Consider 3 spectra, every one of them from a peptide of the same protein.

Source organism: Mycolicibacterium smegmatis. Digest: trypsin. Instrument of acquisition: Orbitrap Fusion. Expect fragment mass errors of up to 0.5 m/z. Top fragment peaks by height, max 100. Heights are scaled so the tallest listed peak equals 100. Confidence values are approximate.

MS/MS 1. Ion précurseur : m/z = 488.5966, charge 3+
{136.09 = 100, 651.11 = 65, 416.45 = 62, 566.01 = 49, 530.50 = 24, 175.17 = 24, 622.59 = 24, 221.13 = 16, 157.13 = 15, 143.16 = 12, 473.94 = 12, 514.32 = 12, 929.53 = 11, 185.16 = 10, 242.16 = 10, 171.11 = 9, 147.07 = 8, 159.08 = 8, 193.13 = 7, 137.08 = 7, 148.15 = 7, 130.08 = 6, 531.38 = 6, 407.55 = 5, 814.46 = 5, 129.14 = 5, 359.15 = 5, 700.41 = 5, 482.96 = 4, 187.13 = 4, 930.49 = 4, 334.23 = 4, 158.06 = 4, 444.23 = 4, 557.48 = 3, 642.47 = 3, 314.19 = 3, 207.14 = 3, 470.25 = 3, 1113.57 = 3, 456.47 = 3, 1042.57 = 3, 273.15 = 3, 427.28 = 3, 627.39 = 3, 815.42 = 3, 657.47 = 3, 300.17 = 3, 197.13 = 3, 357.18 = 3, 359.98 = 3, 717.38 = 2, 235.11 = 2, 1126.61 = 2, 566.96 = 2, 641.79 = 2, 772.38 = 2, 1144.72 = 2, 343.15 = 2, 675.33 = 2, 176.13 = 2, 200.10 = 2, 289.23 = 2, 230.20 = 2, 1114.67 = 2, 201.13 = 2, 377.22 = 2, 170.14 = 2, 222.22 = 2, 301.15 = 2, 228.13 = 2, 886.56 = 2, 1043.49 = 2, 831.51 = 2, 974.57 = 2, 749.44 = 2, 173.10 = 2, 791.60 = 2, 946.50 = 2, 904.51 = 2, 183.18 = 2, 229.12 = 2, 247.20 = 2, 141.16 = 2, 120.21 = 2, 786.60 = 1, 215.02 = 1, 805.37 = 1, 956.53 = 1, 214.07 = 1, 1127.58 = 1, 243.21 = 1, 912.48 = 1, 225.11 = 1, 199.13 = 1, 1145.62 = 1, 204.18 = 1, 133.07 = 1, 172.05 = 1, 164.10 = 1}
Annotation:
136.09  immonium Y
157.13  y1-H2O
159.08  immonium W
175.17  y1
193.13  a2
221.13  b2
314.19  y2-NH3
334.23  b3
416.45  y6++
427.28  y3-NH3
444.23  y3
473.94  y7++
514.32  y4-NH3
530.50  y8++
566.01  y9++
622.59  y10++
651.11  y11++
700.41  y5-NH3
717.38  y5
929.53  y7-NH3
930.49  y7-NH3 isotope
Candidate: YGLALDNWSIRR
How sure: 99%
Other contenders: none found

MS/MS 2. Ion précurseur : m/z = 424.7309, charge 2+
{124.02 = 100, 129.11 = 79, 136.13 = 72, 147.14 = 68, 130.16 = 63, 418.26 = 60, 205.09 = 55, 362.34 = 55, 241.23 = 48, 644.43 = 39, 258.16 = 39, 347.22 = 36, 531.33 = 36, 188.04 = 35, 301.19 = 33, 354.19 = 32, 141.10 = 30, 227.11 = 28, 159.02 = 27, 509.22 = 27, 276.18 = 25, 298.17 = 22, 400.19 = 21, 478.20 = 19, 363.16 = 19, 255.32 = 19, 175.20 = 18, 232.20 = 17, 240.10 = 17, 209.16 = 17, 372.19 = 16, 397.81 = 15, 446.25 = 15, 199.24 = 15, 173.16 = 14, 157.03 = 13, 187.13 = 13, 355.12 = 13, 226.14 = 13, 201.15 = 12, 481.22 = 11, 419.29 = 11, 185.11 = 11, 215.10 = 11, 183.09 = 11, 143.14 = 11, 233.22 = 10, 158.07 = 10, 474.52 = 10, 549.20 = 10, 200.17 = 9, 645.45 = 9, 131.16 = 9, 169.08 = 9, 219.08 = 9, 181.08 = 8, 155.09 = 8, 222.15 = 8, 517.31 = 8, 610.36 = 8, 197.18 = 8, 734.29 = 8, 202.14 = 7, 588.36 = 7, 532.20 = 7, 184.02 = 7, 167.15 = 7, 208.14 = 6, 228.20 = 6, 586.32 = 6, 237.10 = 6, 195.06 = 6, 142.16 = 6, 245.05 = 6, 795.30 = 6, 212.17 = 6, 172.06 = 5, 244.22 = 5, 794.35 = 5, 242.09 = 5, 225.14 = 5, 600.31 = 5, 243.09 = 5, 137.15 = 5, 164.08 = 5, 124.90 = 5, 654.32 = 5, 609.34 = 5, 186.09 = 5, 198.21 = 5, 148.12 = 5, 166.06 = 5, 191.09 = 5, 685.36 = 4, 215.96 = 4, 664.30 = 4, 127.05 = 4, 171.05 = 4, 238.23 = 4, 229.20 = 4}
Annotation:
129.11  y1-H2O
147.14  y1
187.13  b2-H2O
205.09  b2
276.18  y2
347.22  y3
400.19  y4-H2O
418.26  y4
419.29  y4 isotope
531.33  y5
532.20  y5 isotope
644.43  y6
645.45  y6 isotope
Candidate: GM(+15.99)LLAAEK
How sure: 99%
Other contenders: none found

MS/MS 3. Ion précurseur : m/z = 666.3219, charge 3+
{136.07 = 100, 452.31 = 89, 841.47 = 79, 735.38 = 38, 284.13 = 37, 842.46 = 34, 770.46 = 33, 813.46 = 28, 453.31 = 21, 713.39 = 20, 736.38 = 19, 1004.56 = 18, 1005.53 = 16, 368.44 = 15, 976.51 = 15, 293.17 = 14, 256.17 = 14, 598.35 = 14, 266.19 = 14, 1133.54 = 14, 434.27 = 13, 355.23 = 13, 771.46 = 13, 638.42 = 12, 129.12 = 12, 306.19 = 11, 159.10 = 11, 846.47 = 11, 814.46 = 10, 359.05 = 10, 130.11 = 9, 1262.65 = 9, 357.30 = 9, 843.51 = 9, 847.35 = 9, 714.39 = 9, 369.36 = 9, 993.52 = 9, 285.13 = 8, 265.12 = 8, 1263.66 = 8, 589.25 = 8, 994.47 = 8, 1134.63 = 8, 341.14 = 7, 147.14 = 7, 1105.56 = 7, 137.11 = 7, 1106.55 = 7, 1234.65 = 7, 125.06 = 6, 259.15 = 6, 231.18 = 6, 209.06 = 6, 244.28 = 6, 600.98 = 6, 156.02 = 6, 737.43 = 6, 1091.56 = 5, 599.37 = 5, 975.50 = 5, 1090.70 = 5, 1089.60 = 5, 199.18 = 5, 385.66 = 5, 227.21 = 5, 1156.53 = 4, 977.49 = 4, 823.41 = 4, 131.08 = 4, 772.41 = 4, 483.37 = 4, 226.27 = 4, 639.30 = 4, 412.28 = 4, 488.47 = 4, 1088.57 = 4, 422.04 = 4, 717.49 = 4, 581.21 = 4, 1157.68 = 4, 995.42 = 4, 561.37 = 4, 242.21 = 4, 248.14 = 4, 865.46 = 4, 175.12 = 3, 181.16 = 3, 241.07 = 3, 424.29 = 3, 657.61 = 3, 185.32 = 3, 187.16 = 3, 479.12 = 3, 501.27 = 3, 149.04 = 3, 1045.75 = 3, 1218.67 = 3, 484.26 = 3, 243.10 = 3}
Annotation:
129.12  a1 or y1-H2O
136.07  immonium Y
147.14  y1
159.10  immonium W
242.21  b4++
256.17  b2
266.19  y2-H2O
284.13  y2
355.23  y3
357.30  b6++
368.44  y6++
434.27  y4-H2O
452.31  y4
453.31  y4 isotope
483.37  b4
598.35  b5
599.37  b5 isotope
638.42  y5
639.30  y5 isotope
713.39  b6
714.39  b6 isotope
735.38  y6
736.38  y6 isotope
770.46  b7
771.46  b7 isotope
823.41  b8-H2O
841.47  b8
842.46  b8 isotope
846.47  y7-H2O
975.50  y8-H2O
976.51  y8-NH3 or a9
993.52  y8
1004.56  b9
1133.54  b10
1134.63  b10 isotope
1156.53  y9
1157.68  y9 isotope
1262.65  b11
1263.66  b11 isotope
Candidate: RVLNDDGAYEEPWPAHK
How sure: 99%
Other contenders: none found

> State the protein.
Enoyl-CoA hydratase (MSMEG_5639, A0R3Y5).

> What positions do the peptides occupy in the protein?
YGLALDNWSIRR (126-137), GMLLAAEK (149-156), RVLNDDGAYEEPWPAHK (197-213).

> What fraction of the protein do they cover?
37 of 243 amino acid residues (15%).